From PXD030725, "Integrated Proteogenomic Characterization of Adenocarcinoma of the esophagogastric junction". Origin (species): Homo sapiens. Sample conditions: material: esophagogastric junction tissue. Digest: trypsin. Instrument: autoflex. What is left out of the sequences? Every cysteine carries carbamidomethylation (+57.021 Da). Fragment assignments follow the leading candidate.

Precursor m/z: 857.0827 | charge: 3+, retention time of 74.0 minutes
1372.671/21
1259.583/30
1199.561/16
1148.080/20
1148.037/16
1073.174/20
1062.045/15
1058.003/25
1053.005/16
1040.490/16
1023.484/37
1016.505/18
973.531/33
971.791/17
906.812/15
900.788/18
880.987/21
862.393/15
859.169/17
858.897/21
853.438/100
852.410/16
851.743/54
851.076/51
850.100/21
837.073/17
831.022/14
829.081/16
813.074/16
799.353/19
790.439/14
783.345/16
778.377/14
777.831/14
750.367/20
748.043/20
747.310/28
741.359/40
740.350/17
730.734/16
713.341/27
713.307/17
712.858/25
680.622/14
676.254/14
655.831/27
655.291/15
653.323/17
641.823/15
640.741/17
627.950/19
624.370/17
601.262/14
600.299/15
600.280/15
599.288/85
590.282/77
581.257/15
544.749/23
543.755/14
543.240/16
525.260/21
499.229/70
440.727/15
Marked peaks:
525.26,y4
653.32,y5 +Q
740.35,y6 +S
853.44,y7 +L
1016.51,y8 +Y
1259.58,y10 +NE
1372.67,y11 +I
1053.01,y18++
747.31,b7
499.23,b9++ +HL
599.29,b11++ +SI
655.83,b12++ +I
712.86,b13++ +N
858.90,b15++ +EY
1148.04,b20++
778.38,y13-NH3++
590.28,b11-H2O++
1058.00,b19-NH3++
851.08,precursor-H2O+++
Rank 1: M(+15.99)FLGD(-18.01)NAHLSIINEYLSQSYQK (75%); else M(+15.99)FLGDNAHLS(-18.01)IINEYLSQSYQK (5%)
The peaks do not settle the modification site.
From protein: Ras GTPase-activating-like protein IQGAP1 (IQGAP1, P46940)
Location: 1240-1261